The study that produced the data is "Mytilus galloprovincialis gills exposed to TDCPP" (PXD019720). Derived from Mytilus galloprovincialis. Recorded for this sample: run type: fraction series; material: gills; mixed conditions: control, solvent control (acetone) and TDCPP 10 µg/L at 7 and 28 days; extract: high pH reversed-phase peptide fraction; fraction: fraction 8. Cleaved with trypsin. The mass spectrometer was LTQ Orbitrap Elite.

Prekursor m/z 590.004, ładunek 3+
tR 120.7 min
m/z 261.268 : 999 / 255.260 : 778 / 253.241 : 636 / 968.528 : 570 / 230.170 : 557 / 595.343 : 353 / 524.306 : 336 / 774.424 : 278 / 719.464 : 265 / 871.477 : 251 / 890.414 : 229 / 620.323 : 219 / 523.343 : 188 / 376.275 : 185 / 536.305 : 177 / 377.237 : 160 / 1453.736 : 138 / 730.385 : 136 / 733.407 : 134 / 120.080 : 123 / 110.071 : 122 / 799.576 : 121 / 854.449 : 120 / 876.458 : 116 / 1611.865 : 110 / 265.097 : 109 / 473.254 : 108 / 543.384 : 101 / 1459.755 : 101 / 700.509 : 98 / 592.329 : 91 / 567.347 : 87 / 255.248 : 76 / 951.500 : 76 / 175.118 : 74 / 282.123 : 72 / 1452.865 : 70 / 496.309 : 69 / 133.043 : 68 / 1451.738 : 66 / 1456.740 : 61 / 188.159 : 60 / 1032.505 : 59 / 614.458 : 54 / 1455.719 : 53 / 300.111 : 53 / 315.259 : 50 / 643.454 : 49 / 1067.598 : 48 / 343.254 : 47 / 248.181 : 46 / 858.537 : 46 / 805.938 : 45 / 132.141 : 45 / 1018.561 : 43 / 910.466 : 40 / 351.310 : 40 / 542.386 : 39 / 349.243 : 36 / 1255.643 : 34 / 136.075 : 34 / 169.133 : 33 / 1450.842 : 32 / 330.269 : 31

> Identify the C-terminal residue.
K, that is, lysine.

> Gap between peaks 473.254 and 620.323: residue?
The distance between the peaks is 147.069, which fits the residue mass of phenylalanine (F), 147.068.

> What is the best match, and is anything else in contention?
1. [TMT6plex]-ENFLC[Carbamidomethyl]RPVFK[TMT6plex] (99%)

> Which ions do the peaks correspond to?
{"120.080": "imm(F)", "133.043": "imm(C(cam))", "230.170": "tag ion", "376.275": "y1+", "473.254": "b2+", "523.343": "y2+", "592.329": "a3+", "620.323": "b3+", "719.464": "y4+", "733.407": "b4+", "858.537": "y5-NH3+", "1018.561": "y6-NH3+", "1032.505": "b6-NH3+"}
Another precursor seems to contribute: [TMT6plex]-LK[TMT6plex]VPPPINQFR (3+), giving y1+ 175.118, b2+ 700.509, y6+ 774.424, b3+ 799.576, y7+ 871.477, y8+ 968.528, y9+ 1067.598